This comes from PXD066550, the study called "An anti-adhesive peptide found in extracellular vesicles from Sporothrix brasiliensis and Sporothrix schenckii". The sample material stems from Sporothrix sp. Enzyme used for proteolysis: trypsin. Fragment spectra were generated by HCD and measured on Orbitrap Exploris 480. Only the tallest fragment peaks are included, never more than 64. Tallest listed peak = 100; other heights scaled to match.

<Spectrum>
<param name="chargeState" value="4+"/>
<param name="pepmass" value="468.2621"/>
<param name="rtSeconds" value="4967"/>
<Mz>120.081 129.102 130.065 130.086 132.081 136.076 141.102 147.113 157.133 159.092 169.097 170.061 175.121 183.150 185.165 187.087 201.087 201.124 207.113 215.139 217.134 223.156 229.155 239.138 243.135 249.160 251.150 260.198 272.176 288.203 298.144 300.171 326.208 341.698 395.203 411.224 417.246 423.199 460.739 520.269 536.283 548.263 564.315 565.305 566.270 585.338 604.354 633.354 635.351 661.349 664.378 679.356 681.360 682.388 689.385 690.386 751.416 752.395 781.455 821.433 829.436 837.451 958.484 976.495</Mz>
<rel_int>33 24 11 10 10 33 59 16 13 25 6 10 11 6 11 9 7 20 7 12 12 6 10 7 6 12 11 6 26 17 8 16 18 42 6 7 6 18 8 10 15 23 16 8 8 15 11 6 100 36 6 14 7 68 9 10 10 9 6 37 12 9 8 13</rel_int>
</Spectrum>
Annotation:
- y(1)+ +K, 147.113
- y(2)+ +I, 260.198
- y(5)+ +STH, 585.338
- y(6)+ +P, 682.388
- y(6)++, 341.698
- y(7)+ +V, 781.455
- b(4)+, 566.270
- b(5)+ +L, 679.356
- b(8)+ +PAE, 976.495
- y(1)-H2O+, 129.102
- y(1)-NH3+, 130.086
- y(6)-H2O+, 664.378
- b(4)-H2O+, 548.263
- b(5)-H2O+, 661.349
- b(7)-H2O+, 829.436
- b(8)-H2O+, 958.484
- b(9)-H2O++, 536.283
- LPAE internal, 411.224
- PSTH internal, 423.199
- immonium W, 159.092
Putative IDs:
1) EWLHLPAEIVPSTHIK (0.99)
Cleavages seen: 8 of 15; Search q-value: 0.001; Precursor neutral mass: 1869.019 Da; Order taken from the database: E1-H4, P6-E8, S12-H14